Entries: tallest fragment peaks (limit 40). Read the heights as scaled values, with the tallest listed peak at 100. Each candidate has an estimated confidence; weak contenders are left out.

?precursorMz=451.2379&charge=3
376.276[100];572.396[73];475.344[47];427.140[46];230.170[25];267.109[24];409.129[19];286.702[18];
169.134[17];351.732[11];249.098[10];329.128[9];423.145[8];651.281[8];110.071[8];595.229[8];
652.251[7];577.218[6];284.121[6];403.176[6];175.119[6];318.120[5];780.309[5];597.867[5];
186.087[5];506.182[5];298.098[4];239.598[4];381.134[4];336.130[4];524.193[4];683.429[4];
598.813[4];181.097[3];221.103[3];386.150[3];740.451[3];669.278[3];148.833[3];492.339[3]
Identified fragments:
y1 +K[+229.1629] 376.276
y2 +V 475.344
y3 +P 572.396
y3²⁺ 286.702
b2 +EH 267.109
b3 +C[+57.0215] 427.140
b4 +P 524.193
b5 +A 595.229
b6 +G 652.251
b7 +Q 780.309
y4-NH3 683.429
y5-NH3 740.451
b2-H2O 249.098
b3-H2O 409.129
b4-H2O 506.182
b5-H2O 577.218
internal GQ 186.087
internal HC[+57.0215] 298.098
internal C[+57.0215]PA 329.128
internal C[+57.0215]PAG 386.150
immonium H 110.071
tag ion 230.170
Peptide: EHC[+57.0215]PAGQPVK[+229.1629], 99%
Monoisotopic mass: 1350.6917 Da
Explained intensity: 81%
Bond coverage: 8 of 9
Species: Homo sapiens
Residues the ladder does not order: E1-H2

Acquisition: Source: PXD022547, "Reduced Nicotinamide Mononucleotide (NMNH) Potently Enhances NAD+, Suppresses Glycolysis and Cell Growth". Organism: Homo sapiens. Conditions of this sample: material: cultured cells. The protease used was trypsin. MS2 spectra: HCD, acquired on Orbitrap Fusion Lumos.